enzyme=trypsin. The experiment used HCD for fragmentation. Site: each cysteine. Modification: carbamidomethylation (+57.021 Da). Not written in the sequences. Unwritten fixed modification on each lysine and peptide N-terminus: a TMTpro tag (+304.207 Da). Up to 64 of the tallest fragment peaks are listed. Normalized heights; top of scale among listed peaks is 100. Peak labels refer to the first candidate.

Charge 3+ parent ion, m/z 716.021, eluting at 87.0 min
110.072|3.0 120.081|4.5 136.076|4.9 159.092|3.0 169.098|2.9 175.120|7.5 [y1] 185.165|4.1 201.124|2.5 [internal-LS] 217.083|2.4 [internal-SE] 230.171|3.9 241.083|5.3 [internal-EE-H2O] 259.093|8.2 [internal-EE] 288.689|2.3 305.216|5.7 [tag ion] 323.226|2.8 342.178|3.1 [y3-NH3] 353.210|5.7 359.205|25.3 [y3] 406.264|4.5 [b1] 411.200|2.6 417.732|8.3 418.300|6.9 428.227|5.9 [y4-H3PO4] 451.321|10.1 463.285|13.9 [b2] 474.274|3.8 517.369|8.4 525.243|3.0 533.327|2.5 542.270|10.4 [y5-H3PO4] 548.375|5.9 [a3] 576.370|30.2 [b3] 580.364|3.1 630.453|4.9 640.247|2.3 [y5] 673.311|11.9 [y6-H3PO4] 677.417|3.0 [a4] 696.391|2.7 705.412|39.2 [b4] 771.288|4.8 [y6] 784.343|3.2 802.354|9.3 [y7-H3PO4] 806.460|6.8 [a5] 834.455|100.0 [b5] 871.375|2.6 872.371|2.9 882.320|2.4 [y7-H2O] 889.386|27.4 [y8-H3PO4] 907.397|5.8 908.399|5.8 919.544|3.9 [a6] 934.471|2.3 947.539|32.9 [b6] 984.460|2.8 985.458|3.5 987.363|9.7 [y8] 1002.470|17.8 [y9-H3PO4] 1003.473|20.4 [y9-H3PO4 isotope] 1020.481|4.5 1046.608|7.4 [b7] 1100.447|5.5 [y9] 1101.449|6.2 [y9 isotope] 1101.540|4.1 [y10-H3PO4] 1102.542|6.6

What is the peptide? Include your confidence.
TGLEELVLSEMNS[+79.9663]PSR (confident, 99%)